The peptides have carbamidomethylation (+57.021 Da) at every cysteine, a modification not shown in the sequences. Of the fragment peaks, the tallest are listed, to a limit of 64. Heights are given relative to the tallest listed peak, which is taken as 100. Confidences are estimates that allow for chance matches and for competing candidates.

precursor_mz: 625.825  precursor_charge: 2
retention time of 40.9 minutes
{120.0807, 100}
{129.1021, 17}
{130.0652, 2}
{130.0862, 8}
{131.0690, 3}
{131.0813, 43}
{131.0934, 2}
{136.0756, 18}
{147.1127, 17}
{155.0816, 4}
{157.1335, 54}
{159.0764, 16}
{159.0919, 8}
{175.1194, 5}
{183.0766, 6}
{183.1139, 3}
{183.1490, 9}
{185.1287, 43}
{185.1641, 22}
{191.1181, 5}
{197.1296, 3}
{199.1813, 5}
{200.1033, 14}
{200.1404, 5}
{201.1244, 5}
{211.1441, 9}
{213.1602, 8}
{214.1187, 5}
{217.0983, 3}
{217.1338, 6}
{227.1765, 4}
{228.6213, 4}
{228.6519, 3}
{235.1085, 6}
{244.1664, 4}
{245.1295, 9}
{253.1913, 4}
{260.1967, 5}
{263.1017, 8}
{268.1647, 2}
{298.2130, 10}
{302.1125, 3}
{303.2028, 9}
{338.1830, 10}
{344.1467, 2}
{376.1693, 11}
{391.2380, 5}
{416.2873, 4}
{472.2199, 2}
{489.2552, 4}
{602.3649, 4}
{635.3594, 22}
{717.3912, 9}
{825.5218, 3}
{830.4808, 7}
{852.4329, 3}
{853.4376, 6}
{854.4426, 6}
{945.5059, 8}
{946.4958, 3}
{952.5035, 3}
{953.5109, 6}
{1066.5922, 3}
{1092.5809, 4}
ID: SAFDIDWIGVK
Probability correct: 99%
Close rivals: -
Modifications: none
Cleavages seen: 8 of 10
Peak identities: 120.08 -> immonium F | 129.10 -> y1-H2O+ | 130.09 -> y1-NH3+ | 131.08 -> a2+ | 147.11 -> y1+ | 159.08 -> b2+ | 159.09 -> immonium W | 303.20 -> y3+ | 344.15 -> DID internal | 416.29 -> y4+ | 472.22 -> DWIG internal | 602.36 -> y5+ | 717.39 -> y6+ | 830.48 -> y7+ | 945.51 -> y8+ | 1092.58 -> y9+

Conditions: Protein digestion was performed with trypsin. Acquisition details: instrument Q Exactive HF, fragmentation HCD.